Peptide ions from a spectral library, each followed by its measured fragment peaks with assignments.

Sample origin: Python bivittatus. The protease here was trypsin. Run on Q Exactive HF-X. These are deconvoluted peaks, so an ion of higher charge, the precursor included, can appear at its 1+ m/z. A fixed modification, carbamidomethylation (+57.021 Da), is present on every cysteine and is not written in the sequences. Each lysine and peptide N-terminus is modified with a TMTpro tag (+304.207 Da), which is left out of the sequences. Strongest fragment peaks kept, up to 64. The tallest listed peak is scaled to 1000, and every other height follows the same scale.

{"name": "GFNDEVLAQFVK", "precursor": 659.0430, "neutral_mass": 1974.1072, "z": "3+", "MZ": [867.416, 966.485, 451.320, 550.388, 738.374, 697.457, 623.347, 1079.568, 120.081, 825.515, 808.489, 200.103, 362.236, 896.552, 509.304, 938.490, 807.504, 1150.607, 245.077, 230.170, 305.214, 185.129, 839.421, 313.187, 110.072, 948.468, 157.134, 388.288, 425.698, 347.171, 248.139, 231.113, 832.379, 233.180, 213.160, 183.076, 540.288, 323.225, 219.149, 450.317, 361.178, 276.134, 866.411, 566.348, 861.517, 230.129, 185.165, 1425.733, 1278.664, 695.389, 549.386, 420.213, 965.478, 471.151, 232.176, 230.077, 136.075, 175.119, 425.207, 1009.638, 721.347, 460.744, 469.749, 360.118], "ab": [1000, 699, 538, 413, 374, 260, 115, 108, 99, 85, 78, 74, 72, 71, 67, 67, 65, 65, 53, 51, 51, 50, 49, 36, 30, 28, 28, 27, 26, 25, 25, 24, 24, 22, 22, 21, 20, 20, 20, 18, 17, 17, 17, 17, 17, 16, 15, 14, 14, 13, 13, 12, 12, 12, 12, 12, 11, 11, 11, 11, 10, 10, 10, 10], "assignment": ["b5", "b6", "y1", "y2", "b4", "y3", "b3", "b7", "Imm-F", "y4", "y4-NH3", "int AQ", "b1", "y5", "b2", "a6", "y4-H2O", "b8", "int DE", "", "whole tag", "int LA", "a5", "int LAQ", "", "b6-H2O", "int LA-CO", "", "", "int AQF", "int QF-CO", "", "", "", "int VL", "", "", "", "", "", "", "int QF", "", "", "", "", "int VL-CO", "b10", "b9", "", "", "", "", "", "", "int ND", "", "", "", "y6", "b4-NH3", "", "", ""]}
Probability correct: 99%

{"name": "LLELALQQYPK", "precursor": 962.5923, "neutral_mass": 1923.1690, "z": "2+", "MZ": [548.373, 844.546, 1924.176, 451.320, 418.299, 660.426, 773.509, 957.631, 305.215, 1763.038, 711.436, 1085.688, 323.225, 1213.747, 230.170, 531.383, 1376.812, 110.072, 120.081, 390.304, 159.092, 580.362, 233.180, 136.076, 839.495, 1080.635, 388.288, 1151.673, 175.119, 822.468, 974.656, 967.553, 950.526, 1770.057, 1264.758, 1102.713, 766.443, 232.177, 1768.059, 303.178, 908.483, 404.283, 1348.813, 227.103, 564.404, 141.102, 954.082, 821.485, 183.149, 310.140, 745.512, 215.139, 547.372, 179.170, 170.060, 244.093, 533.325, 370.208, 632.431, 288.203, 169.097, 1506.880, 800.520, 376.288], "ab": [1000, 545, 454, 443, 351, 328, 328, 297, 254, 253, 244, 221, 205, 200, 184, 160, 159, 155, 152, 134, 129, 120, 119, 101, 95, 91, 82, 81, 81, 75, 66, 63, 62, 55, 54, 53, 52, 49, 49, 46, 44, 43, 41, 39, 37, 37, 37, 37, 37, 36, 36, 32, 31, 30, 29, 29, 29, 27, 27, 27, 27, 27, 26, 26], "assignment": ["y2", "b5", "p", "y1", "b1", "b3", "b4", "b6", "whole tag", "", "y3", "b7", "", "b8", "", "b2", "b9", "", "", "a1", "", "", "", "Imm-Y", "y4", "y6", "", "y7", "", "y4-NH3", "", "y5", "y5-NH3", "", "y8", "", "", "", "", "", "", "", "a9", "", "", "", "p-NH3(2+)", "y4-H2O", "", "", "a4", "", "", "", "", "", "", "int LQQ", "a3", "", "", "y10", "", ""]}
Probability correct: 99%

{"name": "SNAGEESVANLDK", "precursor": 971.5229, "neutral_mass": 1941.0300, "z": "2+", "MZ": [1942.036, 1785.915, 451.320, 1780.899, 864.511, 1925.013, 1491.724, 566.347, 230.170, 1078.534, 892.433, 979.465, 1767.893, 793.474, 1149.571, 763.391, 305.214, 392.246, 577.327, 1263.613, 506.290, 679.431, 1050.612, 1060.521, 962.516, 233.180, 1376.697, 1365.719, 388.288, 634.348, 1179.653, 1763.882, 963.580, 549.332, 1637.830, 961.454, 1712.874, 1050.536, 1436.756, 1550.802, 232.177, 1335.601, 1750.880, 735.395, 1474.698, 1905.999, 1709.864, 864.441, 1509.734, 364.251, 1348.699, 1308.698, 951.470, 1896.026, 179.170, 1330.584, 478.295], "ab": [1000, 367, 309, 186, 151, 121, 120, 116, 111, 106, 100, 99, 98, 98, 92, 86, 84, 81, 80, 75, 73, 67, 65, 54, 54, 45, 44, 43, 42, 40, 40, 38, 35, 31, 31, 27, 27, 26, 24, 24, 21, 21, 19, 19, 19, 17, 16, 15, 15, 14, 13, 13, 12, 12, 11, 11, 10], "assignment": ["p", "", "y1", "", "y5", "", "b12", "y2", "", "b8", "b6", "b7", "", "y4", "b9", "b5", "whole tag", "b1", "b3", "b10", "b2", "y3", "y7", "b8-H2O", "p-H2O(2+)", "", "b11", "y10", "", "b4", "y8", "", "y6", "a3", "", "b7-H2O", "", "a8", "y11", "y12", "", "", "", "a5", "b12-NH3", "", "", "a6", "", "a1", "y10-NH3", "y9", "a7", "", "", "", "a2"]}
Probability correct: 99%